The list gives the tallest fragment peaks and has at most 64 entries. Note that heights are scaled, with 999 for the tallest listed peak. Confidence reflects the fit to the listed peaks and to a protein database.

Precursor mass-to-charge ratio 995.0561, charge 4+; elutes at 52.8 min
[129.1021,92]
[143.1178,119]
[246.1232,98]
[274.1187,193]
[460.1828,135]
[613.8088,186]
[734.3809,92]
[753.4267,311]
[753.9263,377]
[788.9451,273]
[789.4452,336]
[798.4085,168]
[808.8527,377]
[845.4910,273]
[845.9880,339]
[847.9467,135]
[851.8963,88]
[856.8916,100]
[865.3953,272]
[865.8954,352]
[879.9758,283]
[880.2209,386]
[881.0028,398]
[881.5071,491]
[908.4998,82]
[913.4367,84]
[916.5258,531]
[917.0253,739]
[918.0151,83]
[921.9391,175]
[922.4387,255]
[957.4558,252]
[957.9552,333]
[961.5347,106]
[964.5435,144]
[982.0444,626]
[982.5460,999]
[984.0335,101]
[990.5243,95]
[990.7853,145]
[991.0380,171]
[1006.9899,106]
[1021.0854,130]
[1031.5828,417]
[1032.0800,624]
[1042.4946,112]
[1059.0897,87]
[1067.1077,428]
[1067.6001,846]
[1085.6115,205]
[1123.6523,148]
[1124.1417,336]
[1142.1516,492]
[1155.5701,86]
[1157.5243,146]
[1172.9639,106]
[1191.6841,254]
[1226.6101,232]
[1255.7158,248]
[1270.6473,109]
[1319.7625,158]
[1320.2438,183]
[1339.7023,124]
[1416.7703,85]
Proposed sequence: AVDADVRNGGSLALQQVLELAVLRDDLIASLKNTEAAK
Certainty: 0.90
Calculated monoisotopic mass: 3976.1593 Da | Share of listed intensity explained: 27% | Bonds covered: 13 of 37 | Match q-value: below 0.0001 | Source protein: GreA/GreB family elongation factor (Amuc_0531, B2UNZ9) | Species: Akkermansia muciniphila | Neutral mass: 3976.195 Da | Order taken from the database: A1-S11, A21-L27, S30-K38
Fragment ions:
[129.1021,92] [y1-H2O]
[143.1178,119] [a2]
[246.1232,98] [n/a]
[274.1187,193] [n/a]
[460.1828,135] [n/a]
[613.8088,186] [b13(2+)]
[734.3809,92] [b15(2+)]
[753.4267,311] [n/a]
[753.9263,377] [n/a]
[788.9451,273] [n/a]
[789.4452,336] [n/a]
[798.4085,168] [b16(2+)]
[808.8527,377] [n/a]
[845.4910,273] [n/a]
[845.9880,339] [n/a]
[847.9467,135] [b17(2+)]
[851.8963,88] [n/a]
[856.8916,100] [n/a]
[865.3953,272] [n/a]
[865.8954,352] [n/a]
[879.9758,283] [n/a]
[880.2209,386] [n/a]
[881.0028,398] [n/a]
[881.5071,491] [n/a]
[908.4998,82] [n/a]
[913.4367,84] [n/a]
[916.5258,531] [n/a]
[917.0253,739] [n/a]
[918.0151,83] [n/a]
[921.9391,175] [n/a]
[922.4387,255] [n/a]
[957.4558,252] [n/a]
[957.9552,333] [n/a]
[961.5347,106] [y9]
[964.5435,144] [y18(2+)]
[982.0444,626] [n/a]
[982.5460,999] [b28(3+)]
[984.0335,101] [n/a]
[990.5243,95] [n/a]
[990.7853,145] [prec-NH3(4+)]
[991.0380,171] [prec-NH3(4+) M+1]
[1006.9899,106] [n/a]
[1021.0854,130] [y19(2+)]
[1031.5828,417] [n/a]
[1032.0800,624] [n/a]
[1042.4946,112] [b11]
[1059.0897,87] [n/a]
[1067.1077,428] [n/a]
[1067.6001,846] [n/a]
[1085.6115,205] [y20(2+)]
[1123.6523,148] [n/a]
[1124.1417,336] [n/a]
[1142.1516,492] [y21(2+)]
[1155.5701,86] [b12]
[1157.5243,146] [n/a]
[1172.9639,106] [n/a]
[1191.6841,254] [y22(2+)]
[1226.6101,232] [b13]
[1255.7158,248] [y23(2+)]
[1270.6473,109] [n/a]
[1319.7625,158] [y24(2+)]
[1320.2438,183] [n/a]
[1339.7023,124] [b14]
[1416.7703,85] [b27(2+)]

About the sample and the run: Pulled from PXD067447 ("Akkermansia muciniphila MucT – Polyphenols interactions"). Sample source (organism): Akkermansia muciniphila ATCC BAA-835. Sample conditions: strain: MucT (ATCC BAA-835); material: cells; medium: basal medium; treatment: vehicle control; time: 21 h. For digestion, trypsin was used. Data were collected with HCD fragmentation on Orbitrap Exploris 480.